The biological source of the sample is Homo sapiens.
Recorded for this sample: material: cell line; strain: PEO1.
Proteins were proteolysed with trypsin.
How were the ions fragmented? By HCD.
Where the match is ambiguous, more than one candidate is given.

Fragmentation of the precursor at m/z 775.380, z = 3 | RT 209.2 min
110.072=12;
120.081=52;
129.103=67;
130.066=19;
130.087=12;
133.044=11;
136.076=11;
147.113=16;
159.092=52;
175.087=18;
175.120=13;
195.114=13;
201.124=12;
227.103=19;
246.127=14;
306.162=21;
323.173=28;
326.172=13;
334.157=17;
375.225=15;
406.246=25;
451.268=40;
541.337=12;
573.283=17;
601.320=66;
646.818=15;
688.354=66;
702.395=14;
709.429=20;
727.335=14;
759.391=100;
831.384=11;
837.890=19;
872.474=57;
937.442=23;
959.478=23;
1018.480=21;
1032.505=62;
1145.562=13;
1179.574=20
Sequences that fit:
* KPPQPPGPC(cam)WFC(cam)LASPEVEK 0.99
Mods: carbamidomethylation on C9 and carbamidomethylation on C12; Formula: C106H158N26O29S2; Protein: CWF19-like protein 1 (CWF19L1, Q69YN2); Position in protein: 320-339; Taxon: Homo sapiens; Observed mass: 2323.118 Da
Fragment matches: 120.081 [Imm-F] | 129.103 [y1-H2O] | 130.087 [y1-NH3] | 133.044 [Imm-C(cam)] | 147.113 [y1] | 159.092 [Imm-W] | 195.114 [internal PP] | 227.103 [internal PE] | 306.162 [internal WF-CO] | 323.173 [internal PPQ] | 326.172 [internal PEV] | 334.157 [internal WF] | 375.225 [y3] | 451.268 [b4] | 573.283 [b10++] | 601.320 [y5] | 646.818 [b11++] | 688.354 [y6] | 702.395 [b7] | 759.391 [y7] | 831.384 [y14-H2O++] | 872.474 [y8] | 937.442 [y16++] | 959.478 [b9] | 1032.505 [y9] | 1145.562 [b10] | 1179.574 [y10]